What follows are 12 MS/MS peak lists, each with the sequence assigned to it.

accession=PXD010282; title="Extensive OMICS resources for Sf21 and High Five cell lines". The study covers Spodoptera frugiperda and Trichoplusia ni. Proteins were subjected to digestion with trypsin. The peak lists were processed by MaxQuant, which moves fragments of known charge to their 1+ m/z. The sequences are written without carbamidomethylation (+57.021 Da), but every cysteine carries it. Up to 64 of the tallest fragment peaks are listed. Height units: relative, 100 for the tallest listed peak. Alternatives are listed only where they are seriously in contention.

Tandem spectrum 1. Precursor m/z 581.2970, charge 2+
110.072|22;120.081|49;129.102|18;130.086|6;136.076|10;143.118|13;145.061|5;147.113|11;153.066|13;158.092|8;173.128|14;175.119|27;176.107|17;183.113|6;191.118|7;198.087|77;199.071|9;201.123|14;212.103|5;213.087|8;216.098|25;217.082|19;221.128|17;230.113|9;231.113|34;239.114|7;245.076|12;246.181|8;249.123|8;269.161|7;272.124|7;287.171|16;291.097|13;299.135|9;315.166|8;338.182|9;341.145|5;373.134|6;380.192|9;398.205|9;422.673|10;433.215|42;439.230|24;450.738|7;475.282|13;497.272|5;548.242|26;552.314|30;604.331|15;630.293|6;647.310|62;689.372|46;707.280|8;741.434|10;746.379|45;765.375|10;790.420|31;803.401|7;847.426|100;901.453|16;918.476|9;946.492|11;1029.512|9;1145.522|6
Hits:
  GSAVTVVDNSGR: 99%
Precursor mass error: +0.8 ppm
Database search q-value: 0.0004
Observed mass: 1160.579 Da
Stretches of unproven order: G1-S2, N9-G11
Fragment assignments: 145.061 (b2) | 158.092 (y1-NH3) | 173.128 (VT-CO internal) | 175.119 (y1) | 183.113 (VT-H2O internal) | 198.087 (b3-H2O) | 201.123 (VT internal) | 216.098 (b3) | 287.171 (a4) | 315.166 (b4) | 398.205 (b5-H2O) | 433.215 (y4) | 497.272 (b6-H2O) | 548.242 (y5) | 647.310 (y6) | 746.379 (y7) | 847.426 (y8) | 946.492 (y9)

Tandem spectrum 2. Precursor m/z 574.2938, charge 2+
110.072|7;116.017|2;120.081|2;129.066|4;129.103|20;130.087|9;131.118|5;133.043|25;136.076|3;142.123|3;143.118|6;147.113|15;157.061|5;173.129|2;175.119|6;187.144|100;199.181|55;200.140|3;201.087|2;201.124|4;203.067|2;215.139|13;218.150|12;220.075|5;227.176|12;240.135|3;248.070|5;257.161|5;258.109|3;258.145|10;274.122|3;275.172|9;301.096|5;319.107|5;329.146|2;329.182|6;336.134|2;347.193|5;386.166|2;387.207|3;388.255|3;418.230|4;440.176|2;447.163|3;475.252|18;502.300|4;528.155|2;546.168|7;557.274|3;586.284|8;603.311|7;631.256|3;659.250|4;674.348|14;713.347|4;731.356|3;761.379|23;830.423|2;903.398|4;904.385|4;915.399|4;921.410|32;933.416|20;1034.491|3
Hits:
  LLCSAQGAEAK: 99%
Precursor mass error: +2.4 ppm
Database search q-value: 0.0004
Observed mass: 1146.573 Da
Stretches of unproven order: none
Fragment assignments: 129.066 (GA internal) | 129.103 (y1-H2O) | 130.087 (y1-NH3) | 133.043 (imm. C(cam)) | 147.113 (y1) | 199.181 (a2) | 200.140 (y2-H2O) | 201.087 (AE internal) | 201.124 (y2-NH3) | 218.150 (y2) | 220.075 (CS-CO internal) | 227.176 (b2) | 248.070 (CS internal) | 258.109 (GAE internal) | 274.122 (LC internal) | 301.096 (CSA-H2O internal) | 319.107 (CSA internal) | 329.146 (GAEA internal) | 329.182 (y3-H2O) | 347.193 (y3) | 386.166 (QGAE internal) | 387.207 (b3) | 418.230 (y4) | 447.163 (CSAQ internal) | 475.252 (y5) | 586.284 (y6-NH3) | 603.311 (y6) | 674.348 (y7) | 761.379 (y8) | 903.398 (y9-H2O) | 904.385 (y9-NH3) | 921.410 (y9) | 1034.491 (y10)

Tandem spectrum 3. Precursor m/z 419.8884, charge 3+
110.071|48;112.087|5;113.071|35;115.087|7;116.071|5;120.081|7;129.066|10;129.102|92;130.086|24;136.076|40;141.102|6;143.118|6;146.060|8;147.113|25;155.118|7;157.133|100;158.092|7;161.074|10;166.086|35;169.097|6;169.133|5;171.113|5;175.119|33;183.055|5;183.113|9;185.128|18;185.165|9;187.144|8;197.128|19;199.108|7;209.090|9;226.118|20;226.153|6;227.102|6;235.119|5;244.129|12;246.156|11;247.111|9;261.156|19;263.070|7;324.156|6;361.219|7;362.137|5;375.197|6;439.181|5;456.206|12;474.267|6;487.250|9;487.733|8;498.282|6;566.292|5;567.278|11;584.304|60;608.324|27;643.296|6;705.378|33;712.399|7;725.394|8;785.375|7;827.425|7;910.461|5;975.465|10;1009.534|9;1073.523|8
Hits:
  AIVM[Oxidation]DKPPENK: 99%
Precursor mass error: -0.1 ppm
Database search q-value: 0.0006
Observed mass: 1256.643 Da
Stretches of unproven order: A1-I2, P8-E9
Fragment assignments: 129.102 (y1-H2O) | 130.086 (y1-NH3) | 147.113 (y1) | 157.133 (a2) | 185.128 (b2) | 244.129 (y4^2+) | 261.156 (y2) | 324.156 (PPE internal) | 362.137 (VM[Oxidation]D internal) | 487.250 (y4) | 487.733 (y8^2+) | 566.292 (y5-H2O) | 567.278 (y5-NH3) | 584.304 (y5) | 712.399 (y6) | 827.425 (y7) | 910.461 (y8-CH4SO) | 1009.534 (y9-CH4SO) | 1073.523 (y9)

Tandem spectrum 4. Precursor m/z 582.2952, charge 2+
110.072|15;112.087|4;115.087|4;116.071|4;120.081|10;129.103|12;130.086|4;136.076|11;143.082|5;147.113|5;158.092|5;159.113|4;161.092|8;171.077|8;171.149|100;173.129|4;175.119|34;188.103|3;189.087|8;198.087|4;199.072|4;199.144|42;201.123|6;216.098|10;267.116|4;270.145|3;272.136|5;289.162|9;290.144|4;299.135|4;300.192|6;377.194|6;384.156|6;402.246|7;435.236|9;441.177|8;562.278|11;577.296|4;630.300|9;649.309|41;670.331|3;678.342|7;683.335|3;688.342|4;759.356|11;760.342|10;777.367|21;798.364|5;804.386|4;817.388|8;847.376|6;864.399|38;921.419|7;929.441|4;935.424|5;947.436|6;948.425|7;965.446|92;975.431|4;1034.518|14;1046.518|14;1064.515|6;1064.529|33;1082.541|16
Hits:
  VVTSQSCLNR: 99%
Precursor mass error: -0.5 ppm
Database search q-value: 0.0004
Taxon: Spodoptera frugiperda
Observed mass: 1162.576 Da
Stretches of unproven order: none
Fragment assignments: 112.087 (imm. R-NH3) | 158.092 (y1-NH3) | 161.092 (TS-CO internal) | 171.077 (TS-H2O internal) | 171.149 (a2) | 173.129 (VT-CO internal) | 175.119 (y1) | 188.103 (SQ-CO internal) | 189.087 (TS internal) | 198.087 (SQ-H2O internal) | 199.144 (b2) | 201.123 (VT internal) | 216.098 (SQ internal) | 272.136 (y2-NH3) | 289.162 (y2) | 300.192 (b3) | 402.246 (y3) | 562.278 (y4) | 649.309 (y5) | 759.356 (y6-H2O) | 760.342 (y6-NH3) | 777.367 (y6) | 847.376 (y7-NH3) | 864.399 (y7) | 947.436 (y8-H2O) | 948.425 (y8-NH3) | 965.446 (y8) | 1064.515 (y9)

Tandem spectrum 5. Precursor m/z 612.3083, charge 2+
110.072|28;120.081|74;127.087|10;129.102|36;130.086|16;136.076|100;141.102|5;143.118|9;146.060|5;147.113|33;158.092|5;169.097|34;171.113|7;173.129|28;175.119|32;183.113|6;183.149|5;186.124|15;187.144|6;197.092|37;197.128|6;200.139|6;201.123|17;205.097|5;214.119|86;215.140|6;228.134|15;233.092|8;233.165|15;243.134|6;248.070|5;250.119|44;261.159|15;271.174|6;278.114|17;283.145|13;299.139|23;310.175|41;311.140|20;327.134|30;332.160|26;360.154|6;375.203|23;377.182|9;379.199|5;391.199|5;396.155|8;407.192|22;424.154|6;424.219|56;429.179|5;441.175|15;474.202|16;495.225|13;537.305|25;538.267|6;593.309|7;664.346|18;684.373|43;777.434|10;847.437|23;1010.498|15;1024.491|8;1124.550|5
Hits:
  VNYYFINYK: 99%
Precursor mass error: -0.2 ppm
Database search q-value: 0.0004
Observed mass: 1222.602 Da
Stretches of unproven order: none
Fragment assignments: 120.081 (imm. F) | 129.102 (y1-H2O) | 130.086 (y1-NH3) | 136.076 (imm. Y) | 147.113 (y1) | 186.124 (a2) | 197.092 (b2-NH3) | 200.139 (IN-CO internal) | 214.119 (b2) | 228.134 (IN internal) | 233.165 (FI-CO internal) | 250.119 (NY-CO internal) | 261.159 (FI internal) | 278.114 (NY internal) | 283.145 (YF-CO internal) | 299.139 (YY-CO internal) | 310.175 (y2) | 311.140 (YF internal) | 327.134 (YY internal) | 360.154 (b3-NH3) | 375.203 (FIN internal) | 377.182 (b3) | 391.199 (INY internal) | 407.192 (y3-NH3) | 424.219 (y3) | 441.175 (NYY internal) | 474.202 (YYF internal) | 537.305 (y4) | 538.267 (YFIN internal) | 684.373 (y5) | 847.437 (y6) | 1010.498 (y7) | 1124.550 (y8)

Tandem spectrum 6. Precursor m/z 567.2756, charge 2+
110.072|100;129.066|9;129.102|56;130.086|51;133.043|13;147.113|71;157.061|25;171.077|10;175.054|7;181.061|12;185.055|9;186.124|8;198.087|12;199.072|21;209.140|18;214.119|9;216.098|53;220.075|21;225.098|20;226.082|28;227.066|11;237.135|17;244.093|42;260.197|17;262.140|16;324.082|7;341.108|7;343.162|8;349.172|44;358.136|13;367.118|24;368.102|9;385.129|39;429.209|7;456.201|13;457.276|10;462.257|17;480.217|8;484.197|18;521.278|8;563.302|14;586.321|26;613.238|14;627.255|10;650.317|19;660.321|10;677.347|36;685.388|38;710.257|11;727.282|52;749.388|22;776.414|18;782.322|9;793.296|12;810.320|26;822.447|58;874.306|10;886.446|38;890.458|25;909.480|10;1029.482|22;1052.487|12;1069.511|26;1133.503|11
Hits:
  NENVNTLSDK: 99%
Precursor mass error: +0.5 ppm
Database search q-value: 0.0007
Observed mass: 1132.537 Da
Stretches of unproven order: N1-E2
Fragment assignments: 129.102 (y1-H2O) | 130.086 (y1-NH3) | 147.113 (y1) | 216.098 (a2) | 226.082 (b2-H2O) | 227.066 (b2-NH3) | 244.093 (b2) | 262.140 (y2) | 341.108 (b3-NH3) | 343.162 (ENV internal) | 349.172 (y3) | 358.136 (b3) | 429.209 (NVNT internal) | 462.257 (y4) | 563.302 (y5) | 660.321 (y6-NH3) | 677.347 (y6) | 776.414 (y7) | 890.458 (y8)

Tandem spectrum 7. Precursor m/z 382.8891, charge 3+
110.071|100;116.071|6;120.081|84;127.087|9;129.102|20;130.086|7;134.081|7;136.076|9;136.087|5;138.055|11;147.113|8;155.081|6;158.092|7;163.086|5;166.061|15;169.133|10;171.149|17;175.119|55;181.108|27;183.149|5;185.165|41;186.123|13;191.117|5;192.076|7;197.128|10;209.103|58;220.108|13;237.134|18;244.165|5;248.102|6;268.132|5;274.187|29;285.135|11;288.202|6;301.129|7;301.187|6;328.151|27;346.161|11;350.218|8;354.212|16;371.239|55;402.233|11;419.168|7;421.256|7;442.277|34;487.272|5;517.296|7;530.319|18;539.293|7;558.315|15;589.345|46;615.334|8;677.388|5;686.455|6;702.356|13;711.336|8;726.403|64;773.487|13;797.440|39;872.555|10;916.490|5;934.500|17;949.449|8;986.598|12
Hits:
  LVHAHFAPVR: 99%
Precursor mass error: -0.3 ppm
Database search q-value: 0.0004
Observed mass: 1145.645 Da
Stretches of unproven order: L1-V2
Fragment assignments: 110.071 (imm. H) | 120.081 (imm. F) | 158.092 (y1-NH3) | 169.133 (PV-CO internal) | 175.119 (y1) | 181.108 (HA-CO internal) | 185.165 (a2) | 186.123 (y3^2+) | 197.128 (PV internal) | 209.103 (HA internal) | 237.134 (VH internal) | 274.187 (y2) | 285.135 (HF internal) | 346.161 (HAH internal) | 350.218 (b3) | 354.212 (y3-NH3) | 371.239 (y3) | 421.256 (b4) | 442.277 (y4) | 530.319 (a5) | 558.315 (b5) | 589.345 (y5) | 726.403 (y6) | 797.440 (y7) | 934.500 (y8)

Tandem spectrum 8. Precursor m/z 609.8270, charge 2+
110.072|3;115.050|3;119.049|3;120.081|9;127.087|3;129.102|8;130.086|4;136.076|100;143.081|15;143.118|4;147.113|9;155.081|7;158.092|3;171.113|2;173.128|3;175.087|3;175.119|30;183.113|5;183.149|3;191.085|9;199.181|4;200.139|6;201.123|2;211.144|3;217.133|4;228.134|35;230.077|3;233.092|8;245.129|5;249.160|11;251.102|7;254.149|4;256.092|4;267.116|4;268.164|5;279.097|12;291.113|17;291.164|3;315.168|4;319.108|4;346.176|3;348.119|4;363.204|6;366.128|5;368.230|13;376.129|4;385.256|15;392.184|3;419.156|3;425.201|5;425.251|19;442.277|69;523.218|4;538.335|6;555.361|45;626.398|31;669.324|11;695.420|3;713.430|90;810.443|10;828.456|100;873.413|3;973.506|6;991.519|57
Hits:
  GGLYDSALGPLR: 99%
Precursor mass error: -0.8 ppm
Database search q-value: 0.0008
Observed mass: 1217.639 Da
Stretches of unproven order: P10-L11
Fragment assignments: 115.050 (b2) | 127.087 (GP-CO internal) | 136.076 (imm. Y) | 143.118 (GL-CO internal) | 155.081 (GP internal) | 158.092 (y1-NH3) | 171.113 (GL internal) | 175.119 (y1) | 183.149 (PL-CO internal) | 200.139 (a3) | 211.144 (PL internal) | 228.134 (b3) | 251.102 (YD-CO internal) | 268.164 (LGP internal) | 279.097 (YD internal) | 348.119 (YDS-H2O internal) | 366.128 (YDS internal) | 368.230 (y3-NH3) | 385.256 (y3) | 392.184 (LYD internal) | 425.251 (y4-NH3) | 442.277 (y4) | 538.335 (y5-NH3) | 555.361 (y5) | 626.398 (y6) | 695.420 (y7-H2O) | 713.430 (y7) | 810.443 (y8-H2O) | 828.456 (y8) | 973.506 (y9-H2O) | 991.519 (y9)

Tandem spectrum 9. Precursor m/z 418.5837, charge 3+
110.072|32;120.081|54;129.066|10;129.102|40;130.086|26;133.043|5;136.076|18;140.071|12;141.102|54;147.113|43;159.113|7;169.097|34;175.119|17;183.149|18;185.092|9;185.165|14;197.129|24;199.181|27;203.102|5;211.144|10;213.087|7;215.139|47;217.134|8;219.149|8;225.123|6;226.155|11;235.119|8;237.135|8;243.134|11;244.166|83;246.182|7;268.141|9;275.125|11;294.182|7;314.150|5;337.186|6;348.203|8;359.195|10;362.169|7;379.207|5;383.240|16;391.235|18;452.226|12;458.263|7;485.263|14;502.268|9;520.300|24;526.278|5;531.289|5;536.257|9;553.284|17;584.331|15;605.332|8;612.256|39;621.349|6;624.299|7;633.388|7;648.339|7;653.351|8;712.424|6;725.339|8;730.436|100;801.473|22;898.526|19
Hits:
  EILPAPIHHVK: 99%
Precursor mass error: +0.1 ppm
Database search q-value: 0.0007
Observed mass: 1252.729 Da
Stretches of unproven order: E1-I2
Fragment assignments: 110.072 (imm. H) | 129.102 (y1-H2O) | 130.086 (y1-NH3) | 147.113 (y1) | 215.139 (a2) | 225.123 (b2-H2O) | 243.134 (b2) | 246.182 (y2) | 348.203 (PIH internal) | 383.240 (y3) | 485.263 (PIHH internal) | 520.300 (y4) | 584.331 (PIHHV internal) | 633.388 (y5) | 653.351 (PAPIHH internal) | 730.436 (y6) | 801.473 (y7) | 898.526 (y8)

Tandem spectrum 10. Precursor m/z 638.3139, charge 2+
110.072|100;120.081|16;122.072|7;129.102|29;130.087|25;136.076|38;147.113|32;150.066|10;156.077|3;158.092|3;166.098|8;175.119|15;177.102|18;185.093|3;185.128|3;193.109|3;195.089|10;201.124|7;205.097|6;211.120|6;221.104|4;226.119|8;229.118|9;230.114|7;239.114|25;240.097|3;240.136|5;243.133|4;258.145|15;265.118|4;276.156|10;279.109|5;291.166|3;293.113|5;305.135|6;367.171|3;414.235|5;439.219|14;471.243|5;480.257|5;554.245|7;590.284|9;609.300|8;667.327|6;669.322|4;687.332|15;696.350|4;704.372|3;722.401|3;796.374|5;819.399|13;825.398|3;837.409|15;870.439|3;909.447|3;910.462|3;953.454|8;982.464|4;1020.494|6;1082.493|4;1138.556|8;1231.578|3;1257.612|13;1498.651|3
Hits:
  HTQLELDYEK: 99%
Precursor mass error: -0.8 ppm
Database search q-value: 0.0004
Observed mass: 1274.613 Da
Stretches of unproven order: none
Fragment assignments: 110.072 (imm. H) | 129.102 (y1-H2O) | 130.087 (y1-NH3) | 136.076 (imm. Y) | 147.113 (y1) | 201.124 (LD-CO internal) | 211.120 (a2) | 221.104 (b2-H2O) | 229.118 (LD internal) | 230.114 (TQ internal) | 239.114 (b2) | 243.133 (LE internal) | 258.145 (y2-H2O) | 265.118 (YE-CO internal) | 276.156 (y2) | 293.113 (YE internal) | 367.171 (b3) | 439.219 (y3) | 471.243 (LELD internal) | 480.257 (b4) | 554.245 (y4) | 609.300 (b5) | 667.327 (y5) | 704.372 (b6-H2O) | 796.374 (y6) | 819.399 (b7-H2O) | 837.409 (b7) | 909.447 (y7) | 982.464 (b8-H2O) | 1020.494 (y8-NH3) | 1138.556 (y9)

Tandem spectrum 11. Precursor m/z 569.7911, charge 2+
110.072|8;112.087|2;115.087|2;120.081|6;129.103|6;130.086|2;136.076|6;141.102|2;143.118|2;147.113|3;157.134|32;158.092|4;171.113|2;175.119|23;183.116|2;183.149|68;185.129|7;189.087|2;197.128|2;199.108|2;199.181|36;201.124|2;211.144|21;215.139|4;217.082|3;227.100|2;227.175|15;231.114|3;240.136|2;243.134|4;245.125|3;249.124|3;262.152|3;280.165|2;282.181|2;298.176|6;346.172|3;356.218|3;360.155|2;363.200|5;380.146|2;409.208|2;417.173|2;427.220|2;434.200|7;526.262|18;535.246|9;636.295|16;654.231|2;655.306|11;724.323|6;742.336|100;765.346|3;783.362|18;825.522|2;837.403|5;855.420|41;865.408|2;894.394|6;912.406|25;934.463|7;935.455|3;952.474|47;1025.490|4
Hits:
  LLEFTTGSDR: 99%
Precursor mass error: +0.9 ppm
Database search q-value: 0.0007
Taxon: Spodoptera frugiperda
Observed mass: 1137.568 Da
Stretches of unproven order: G7-D9
Fragment assignments: 112.087 (imm. R-NH3) | 120.081 (imm. F) | 158.092 (y1-NH3) | 175.119 (y1) | 199.181 (a2) | 227.175 (b2) | 356.218 (b3) | 360.155 (y3-NH3) | 417.173 (y4-NH3) | 434.200 (y4) | 535.246 (y5) | 636.295 (y6) | 765.346 (y7-H2O) | 783.362 (y7) | 894.394 (y8-H2O) | 912.406 (y8) | 1025.490 (y9)

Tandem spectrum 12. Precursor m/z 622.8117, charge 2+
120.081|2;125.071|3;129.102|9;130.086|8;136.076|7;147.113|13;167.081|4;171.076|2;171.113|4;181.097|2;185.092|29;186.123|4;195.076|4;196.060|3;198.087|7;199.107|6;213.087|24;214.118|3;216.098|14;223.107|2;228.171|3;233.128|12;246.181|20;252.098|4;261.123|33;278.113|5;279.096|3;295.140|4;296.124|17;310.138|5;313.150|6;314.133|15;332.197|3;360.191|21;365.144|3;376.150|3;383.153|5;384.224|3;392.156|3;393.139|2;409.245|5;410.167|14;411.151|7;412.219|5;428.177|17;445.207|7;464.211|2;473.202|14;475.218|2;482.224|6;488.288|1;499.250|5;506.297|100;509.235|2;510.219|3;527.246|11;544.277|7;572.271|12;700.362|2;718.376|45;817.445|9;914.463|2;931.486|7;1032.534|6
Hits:
  DPTNVPDPYVK: 99%
Precursor mass error: +0.3 ppm
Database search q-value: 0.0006
Taxon: Spodoptera frugiperda
Observed mass: 1243.609 Da
Stretches of unproven order: D1-P2, P6-D7
Fragment assignments: 129.102 (y1-H2O) | 130.086 (y1-NH3) | 136.076 (imm. Y) | 147.113 (y1) | 171.113 (PT-CO internal) | 181.097 (PT-H2O internal) | 185.092 (a2) | 186.123 (NV-CO internal) | 195.076 (b2-H2O) | 198.087 (TN-H2O internal) | 199.107 (PT internal) | 213.087 (b2) | 214.118 (NV internal) | 216.098 (TN internal) | 228.171 (y2-H2O) | 233.128 (PY-CO internal) | 246.181 (y2) | 261.123 (PY internal) | 295.140 (PTN-H2O internal) | 296.124 (b3-H2O) | 310.138 (PDP internal) | 313.150 (PTN internal) | 314.133 (b3) | 360.191 (PYV internal) | 376.150 (DPY internal) | 409.245 (y3) | 410.167 (b4-H2O) | 411.151 (b4-NH3) | 412.219 (PTNV internal) | 428.177 (b4) | 473.202 (PDPY internal) | 475.218 (DPYV internal) | 488.288 (y4-H2O) | 499.250 (a5) | 506.297 (y4) | 509.235 (b5-H2O) | 510.219 (b5-NH3) | 527.246 (b5) | 572.271 (PDPYV internal) | 700.362 (y6-H2O) | 718.376 (y6) | 817.445 (y7) | 914.463 (y8-NH3) | 931.486 (y8) | 1032.534 (y9)